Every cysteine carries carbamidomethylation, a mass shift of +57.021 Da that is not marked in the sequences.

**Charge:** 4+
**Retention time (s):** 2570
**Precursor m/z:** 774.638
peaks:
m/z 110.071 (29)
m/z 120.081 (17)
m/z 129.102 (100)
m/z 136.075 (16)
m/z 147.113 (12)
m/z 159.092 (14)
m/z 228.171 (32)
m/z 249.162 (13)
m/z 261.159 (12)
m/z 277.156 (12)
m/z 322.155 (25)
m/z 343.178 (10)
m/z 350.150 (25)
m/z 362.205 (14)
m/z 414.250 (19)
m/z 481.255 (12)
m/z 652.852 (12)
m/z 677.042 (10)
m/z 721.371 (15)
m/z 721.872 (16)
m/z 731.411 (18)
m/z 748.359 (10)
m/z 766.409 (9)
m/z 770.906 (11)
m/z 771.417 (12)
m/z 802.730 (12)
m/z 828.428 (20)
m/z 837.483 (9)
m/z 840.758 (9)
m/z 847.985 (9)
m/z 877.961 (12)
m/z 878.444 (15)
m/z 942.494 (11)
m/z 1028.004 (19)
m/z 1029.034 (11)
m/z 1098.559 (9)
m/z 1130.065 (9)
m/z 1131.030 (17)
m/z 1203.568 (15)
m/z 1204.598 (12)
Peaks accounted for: immonium H at 110.07, immonium F at 120.08, y1-H2O+ at 129.10, immonium Y at 136.08, y1+ at 147.11, immonium W at 159.09, b2+ at 228.17, internal-YL-CO at 249.16, y2+ at 261.16, internal-YL at 277.16, internal-WY-CO at 322.16, internal-WY at 350.15, y3+ at 362.21, b3+ at 414.25, y13+++ at 481.26, y12++ at 652.85, y13++ at 721.37, y13++ isotope at 721.87, y7+ at 731.41, y14++ at 770.91, y22+++ at 802.73, y15++ at 828.43, b6+ at 837.48, y16++ at 877.96, y17++ at 942.49, y19++ at 1028.00, b9+ at 1098.56, y22++ at 1203.57
Shortlist:
#1 VKWYLFGM(+15.99)GNEVDVHAAFFHGQALTNK: 99%
Protein match: Ceruloplasmin (CP, P00450)
Stretches of unproven order: V1-K2, Y4-L5, G7-M8, A16-H20, G21-L24

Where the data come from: Taxon: Homo sapiens. The peptides result from digestion with trypsin. Ion dissociation was performed by HCD.